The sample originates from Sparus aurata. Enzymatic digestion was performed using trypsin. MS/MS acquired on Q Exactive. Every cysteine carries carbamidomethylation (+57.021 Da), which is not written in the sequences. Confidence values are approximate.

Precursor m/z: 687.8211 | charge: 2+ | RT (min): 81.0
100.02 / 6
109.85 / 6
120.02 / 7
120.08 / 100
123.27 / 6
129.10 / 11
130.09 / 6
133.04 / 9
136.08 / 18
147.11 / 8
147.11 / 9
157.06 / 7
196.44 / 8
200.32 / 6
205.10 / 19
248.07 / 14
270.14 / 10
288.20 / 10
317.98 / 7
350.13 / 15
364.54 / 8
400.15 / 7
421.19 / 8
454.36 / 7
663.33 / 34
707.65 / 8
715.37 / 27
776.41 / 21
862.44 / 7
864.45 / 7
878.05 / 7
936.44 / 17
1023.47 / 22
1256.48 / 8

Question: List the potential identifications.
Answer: FGFSCLGGTDSVK
Certainty: very high, 99%
Close rivals: none

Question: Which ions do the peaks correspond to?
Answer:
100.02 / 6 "n/a"
109.85 / 6 "n/a"
120.02 / 7 "n/a"
120.08 / 100 "immonium F"
123.27 / 6 "n/a"
129.10 / 11 "y1-H2O"
130.09 / 6 "y1-NH3"
133.04 / 9 "immonium C(cam)"
136.08 / 18 "n/a"
147.11 / 8 "n/a"
147.11 / 9 "y1"
157.06 / 7 "n/a"
196.44 / 8 "n/a"
200.32 / 6 "n/a"
205.10 / 19 "b2"
248.07 / 14 "int SC"
270.14 / 10 "n/a"
288.20 / 10 "n/a"
317.98 / 7 "n/a"
350.13 / 15 "n/a"
364.54 / 8 "n/a"
400.15 / 7 "n/a"
421.19 / 8 "b4-H2O"
454.36 / 7 "n/a"
663.33 / 34 "y7"
707.65 / 8 "n/a"
715.37 / 27 "n/a"
776.41 / 21 "y8"
862.44 / 7 "n/a"
864.45 / 7 "n/a"
878.05 / 7 "n/a"
936.44 / 17 "y9"
1023.47 / 22 "y10"
1256.48 / 8 "n/a"

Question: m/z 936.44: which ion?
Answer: The peak at m/z 936.44 comes from y9, that is, the last 9 residues (CLGGTDSVK), charge 1+.

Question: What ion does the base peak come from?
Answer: The ion observed at m/z 120.08 is immonium F. It represents the immonium ion of phenylalanine.

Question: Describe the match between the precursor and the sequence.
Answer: By calculation the m/z is 687.8216, which means an error of -0.7 ppm.

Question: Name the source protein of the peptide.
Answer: Prostaglandin E synthase 3 (ptges3b, A0A671VPR1), residues 55 to 67.